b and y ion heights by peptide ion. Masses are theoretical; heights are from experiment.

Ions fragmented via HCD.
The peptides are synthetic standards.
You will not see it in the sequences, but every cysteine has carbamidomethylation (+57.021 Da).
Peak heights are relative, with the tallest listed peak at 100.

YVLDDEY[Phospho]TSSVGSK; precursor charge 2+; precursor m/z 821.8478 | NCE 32
147.113 9 y1
234.145 7 y2
263.139 100 b2
291.166 39 y3
376.223 5 b3
390.235 18 y4
477.267 21 y5
491.250 5 b4
519.213 3 y9(2+)
564.299 28 y6
576.726 7 y10(2+)
606.277 2 b5
665.346 37 y7
690.782 13 y12(2+)
740.316 2 y13(2+)
908.376 38 y8
978.349 3 b7
1037.419 19 y9
1152.446 44 y10
1267.473 70 y11
1380.557 57 y12

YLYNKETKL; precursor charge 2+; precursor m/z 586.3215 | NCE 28
132.102 4 y1
260.197 13 y2
277.155 71 b2
361.245 17 y3
366.716 2 y6(2+)
406.203 6 b6(2+)
448.248 39 y7(2+)
490.287 8 y4
504.790 36 y8(2+)
520.774 16 b8(2+)
554.261 3 b4
618.382 11 y5
682.356 3 b5
732.425 27 y6
811.398 14 b6
895.488 100 y7
912.446 13 b7
1008.572 12 y8
1040.541 2 b8

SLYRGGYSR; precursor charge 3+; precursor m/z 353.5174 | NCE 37
175.119 78 y1
201.123 5 b2
262.151 11 y2
348.183 17 y6(2+)
425.214 7 y3
429.714 95 y7(2+)
482.236 11 y4
486.257 18 y8(2+)
539.257 100 y5

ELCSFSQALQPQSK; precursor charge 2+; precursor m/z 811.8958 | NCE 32
147.113 4 y1
234.145 11 y2
243.134 6 b2
362.203 3 y3
403.165 6 b3
459.256 100 y4
587.315 7 y5
700.399 10 y6
771.436 11 y7
923.393 3 b8
986.527 16 y9
1133.595 9 y10
1220.627 10 y11
1380.658 3 y12

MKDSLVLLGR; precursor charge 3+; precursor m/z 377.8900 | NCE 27
173.116 3 y3(2+)
175.119 11 y1
229.658 6 y4(2+)
232.140 36 y2
260.143 3 b2
288.147 1 b5(2+)
345.224 76 y3
375.170 5 b3
458.309 100 y4
462.202 2 b4
500.811 1 y9(2+)
557.377 13 y5
575.286 24 b5
674.354 16 b6
787.438 4 b7

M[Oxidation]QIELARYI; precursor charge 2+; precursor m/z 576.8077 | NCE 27
132.102 3 y1
276.101 59 b2
295.165 6 y2
389.185 33 b3
429.729 10 b7(2+)
451.266 11 y3
511.260 5 b8(2+)
518.228 9 b4
522.303 32 y4
631.312 2 b5
635.388 33 y5
702.349 2 b6
764.430 100 y6
858.450 4 b7
877.514 91 y7
1005.573 11 y8
1021.514 1 b8

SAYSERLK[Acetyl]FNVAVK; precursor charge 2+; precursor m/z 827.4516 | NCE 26
147.113 54 y1
246.181 50 y2
317.218 43 y3
416.287 12 y4
489.256 5 b8(2+)
530.330 13 y5
558.848 13 y9(2+)
562.790 4 b9(2+)
619.812 42 b10(2+)
669.346 100 b11(2+)
677.398 11 y6
694.315 5 b6
704.865 28 b12(2+)
754.399 4 b13(2+)
807.400 11 b7
977.505 39 b8
1124.573 23 b9
1238.616 27 b10
1332.763 3 y11
1337.685 28 b11
1408.722 63 b12
1507.790 34 b13

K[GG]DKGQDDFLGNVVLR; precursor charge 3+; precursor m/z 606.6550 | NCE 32
175.119 6 y1
288.203 5 y2
358.172 2 b2
387.271 13 y3
393.691 3 b6(2+)
451.204 16 b7(2+)
486.267 2 b3
486.340 7 y4
524.738 7 b8(2+)
581.280 2 b9(2+)
600.383 14 y5
609.791 1 b10(2+)
657.404 100 y6
671.347 3 b5
770.488 29 y7
786.374 4 b6
901.401 19 b7
917.557 6 y8
1032.584 2 y9
1048.469 18 b8
1147.611 1 y10
1161.553 1 b9

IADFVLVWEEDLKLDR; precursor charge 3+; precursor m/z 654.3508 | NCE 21
175.119 1 y1
185.128 23 b2
300.155 10 b3
447.224 6 b4
509.264 3 y8(2+)
546.292 11 b5
602.304 17 y9(2+)
644.409 1 y5
651.838 23 y10(2+)
659.376 4 b6
708.380 51 y11(2+)
757.914 29 y12(2+)
759.436 2 y6
831.448 19 y13(2+)
888.962 100 y14(2+)
924.481 42 y15(2+)
1017.521 1 y8
1203.600 2 y9

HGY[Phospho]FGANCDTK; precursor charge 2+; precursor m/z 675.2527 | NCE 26
147.113 49 y1
195.088 41 b2
248.160 95 y2
363.187 7 y3
438.117 43 b3
523.218 9 y4
585.186 11 b4
602.200 9 b10(2+)
642.207 8 b5
708.298 7 y6
713.244 18 b6
765.320 25 y7
827.287 20 b7
912.388 41 y8
987.318 7 b8
1102.345 100 b9
1155.418 26 y9
1212.439 77 y10

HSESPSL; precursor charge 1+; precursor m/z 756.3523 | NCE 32
219.134 6 y2
225.098 98 b2
316.187 58 y3
354.141 43 b3
403.219 19 y4
441.173 100 b4
619.293 4 y6
625.258 15 b6

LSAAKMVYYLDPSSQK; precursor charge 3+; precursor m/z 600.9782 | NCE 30
147.113 6 y1
201.123 15 b2
273.648 18 y5(2+)
275.171 4 y2
331.161 1 y6(2+)
343.198 2 b4
362.203 6 y3
449.235 5 y4
546.288 100 y5
602.333 5 b6
628.323 2 b11(2+)
661.315 38 y6
701.401 15 b7
765.387 5 y13(2+)
774.399 29 y7
800.906 6 y14(2+)
844.422 13 y15(2+)
864.465 34 b8
937.463 15 y8
1027.528 18 b9
1100.526 12 y9
1255.639 1 b11
1330.635 5 y11